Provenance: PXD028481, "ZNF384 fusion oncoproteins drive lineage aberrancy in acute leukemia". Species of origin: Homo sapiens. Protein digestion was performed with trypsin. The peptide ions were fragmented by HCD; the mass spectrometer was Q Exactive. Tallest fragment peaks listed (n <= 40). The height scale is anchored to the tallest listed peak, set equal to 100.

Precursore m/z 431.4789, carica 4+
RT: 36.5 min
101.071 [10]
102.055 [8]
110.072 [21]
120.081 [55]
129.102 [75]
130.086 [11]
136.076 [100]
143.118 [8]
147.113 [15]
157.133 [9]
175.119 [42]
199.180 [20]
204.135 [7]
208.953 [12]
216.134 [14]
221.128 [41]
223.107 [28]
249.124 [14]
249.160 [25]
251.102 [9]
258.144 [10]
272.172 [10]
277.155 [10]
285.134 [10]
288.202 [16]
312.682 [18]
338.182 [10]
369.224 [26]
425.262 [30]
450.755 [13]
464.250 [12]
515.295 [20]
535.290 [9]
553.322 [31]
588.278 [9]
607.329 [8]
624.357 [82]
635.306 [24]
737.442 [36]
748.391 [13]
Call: SKTFANSSYLAQHIR
Confidence in the match: near certain
Runners-up: n/a
PTMs: none; Calculated mass: 1721.8849 Da; Cleavages seen: 10 of 14; Species: Homo sapiens; Peptide ends: one end was not made by the enzyme
Peak identities:
| m/z | ion |
|---|---|
| 175.119 | y1+ +R |
| 288.202 | y2+ +I |
| 425.262 | y3+ +H |
| 553.322 | y4+ +Q |
| 624.357 | y5+ +A |
| 312.682 | y5++ |
| 737.442 | y6+ +L |
| 369.224 | y6++ |
| 450.755 | y7++ +Y |
| 216.134 | b2+ +SK |
| 464.250 | b4+ +TF |
| 535.290 | b5+ +A |
| 607.329 | y5-NH3+ |
| 221.128 | internal-TF-CO |
| 223.107 | internal-SY-CO |
| 249.124 | internal-TF |
| 249.160 | internal-YL-CO |
| 251.102 | internal-SY |
| 277.155 | internal-YL |
| 101.071 | Q immonium |
| 110.072 | H immonium |
| 120.081 | F immonium |
| 136.076 | Y immonium |